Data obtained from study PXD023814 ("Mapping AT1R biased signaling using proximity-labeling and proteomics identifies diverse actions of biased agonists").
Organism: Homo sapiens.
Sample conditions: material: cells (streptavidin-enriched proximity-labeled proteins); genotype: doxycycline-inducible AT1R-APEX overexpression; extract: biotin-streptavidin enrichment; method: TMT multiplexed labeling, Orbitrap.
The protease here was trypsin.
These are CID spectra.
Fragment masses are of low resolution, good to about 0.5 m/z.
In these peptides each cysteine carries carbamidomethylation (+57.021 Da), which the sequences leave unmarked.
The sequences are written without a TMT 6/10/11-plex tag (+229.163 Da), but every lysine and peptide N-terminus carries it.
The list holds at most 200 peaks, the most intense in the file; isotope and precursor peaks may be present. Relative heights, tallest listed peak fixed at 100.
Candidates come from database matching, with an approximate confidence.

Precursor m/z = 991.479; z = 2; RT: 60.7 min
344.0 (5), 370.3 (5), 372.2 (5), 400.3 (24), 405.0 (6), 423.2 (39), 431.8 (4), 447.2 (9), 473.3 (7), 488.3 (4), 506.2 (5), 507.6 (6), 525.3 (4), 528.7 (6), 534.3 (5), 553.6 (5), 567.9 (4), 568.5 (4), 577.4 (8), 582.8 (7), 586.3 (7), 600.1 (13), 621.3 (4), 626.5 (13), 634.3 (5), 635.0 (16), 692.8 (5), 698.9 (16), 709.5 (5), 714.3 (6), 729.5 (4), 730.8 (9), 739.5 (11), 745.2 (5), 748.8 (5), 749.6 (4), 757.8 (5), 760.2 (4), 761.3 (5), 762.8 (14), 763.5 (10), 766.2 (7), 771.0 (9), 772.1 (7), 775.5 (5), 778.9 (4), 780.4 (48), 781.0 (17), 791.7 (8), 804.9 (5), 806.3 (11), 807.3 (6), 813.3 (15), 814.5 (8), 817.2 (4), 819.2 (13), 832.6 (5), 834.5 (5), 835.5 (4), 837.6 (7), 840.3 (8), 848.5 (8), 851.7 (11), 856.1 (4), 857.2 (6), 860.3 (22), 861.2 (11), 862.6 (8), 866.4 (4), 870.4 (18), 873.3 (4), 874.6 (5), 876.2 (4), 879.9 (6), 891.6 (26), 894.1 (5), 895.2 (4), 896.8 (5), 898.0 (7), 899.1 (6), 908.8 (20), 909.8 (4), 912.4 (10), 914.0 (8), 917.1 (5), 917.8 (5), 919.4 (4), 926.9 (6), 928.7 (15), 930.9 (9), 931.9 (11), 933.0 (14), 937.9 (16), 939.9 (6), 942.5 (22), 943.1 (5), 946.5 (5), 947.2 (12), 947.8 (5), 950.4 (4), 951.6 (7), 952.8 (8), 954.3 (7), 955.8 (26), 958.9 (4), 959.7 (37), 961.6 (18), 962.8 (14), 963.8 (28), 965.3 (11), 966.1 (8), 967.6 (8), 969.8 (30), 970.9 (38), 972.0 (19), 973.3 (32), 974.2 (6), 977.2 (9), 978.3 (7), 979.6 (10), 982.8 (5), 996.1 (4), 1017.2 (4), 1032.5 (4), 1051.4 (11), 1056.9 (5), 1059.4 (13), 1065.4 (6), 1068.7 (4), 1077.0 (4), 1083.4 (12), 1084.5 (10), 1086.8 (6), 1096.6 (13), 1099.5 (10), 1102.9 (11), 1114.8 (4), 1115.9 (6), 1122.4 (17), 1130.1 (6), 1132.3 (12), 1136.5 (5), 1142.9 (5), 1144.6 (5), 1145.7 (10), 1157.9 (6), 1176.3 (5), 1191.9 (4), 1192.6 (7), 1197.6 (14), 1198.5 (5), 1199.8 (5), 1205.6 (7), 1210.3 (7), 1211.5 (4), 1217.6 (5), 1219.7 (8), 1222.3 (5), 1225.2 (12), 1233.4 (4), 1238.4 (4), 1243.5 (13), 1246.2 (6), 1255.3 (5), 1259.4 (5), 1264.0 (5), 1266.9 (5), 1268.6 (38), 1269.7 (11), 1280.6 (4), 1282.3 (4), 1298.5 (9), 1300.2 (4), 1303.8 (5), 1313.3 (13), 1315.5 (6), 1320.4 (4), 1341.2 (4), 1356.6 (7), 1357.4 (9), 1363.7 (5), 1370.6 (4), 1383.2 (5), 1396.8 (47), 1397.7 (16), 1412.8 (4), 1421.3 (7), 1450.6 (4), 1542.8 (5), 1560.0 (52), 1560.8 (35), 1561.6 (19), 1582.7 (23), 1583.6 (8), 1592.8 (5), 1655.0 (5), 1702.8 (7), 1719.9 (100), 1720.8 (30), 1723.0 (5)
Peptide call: GLPELTNENAQYCPF (confidence 99%)
Mods: only the fixed ones
Theoretical neutral mass: 1980.9454 Da
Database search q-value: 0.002
From protein: Glycogen debranching enzyme (AGL, P35573)
Protein positions: 1499-1513
Organism: Homo sapiens
Precursor neutral mass: 1980.943 Da
What each peak is:
423.2,y3
586.3,y4
714.3,y5
1243.5,y10
1356.6,y11
1582.7,y13
400.3,b2
626.5,b4
739.5,b5
1197.6,b9
1268.6,b10
1396.8,b11
1560.0,b12
1719.9,b13
1198.5,b9 13C
1269.7,b10 13C
1397.7,b11 13C
1583.6,y13 13C
1720.8,b13 13C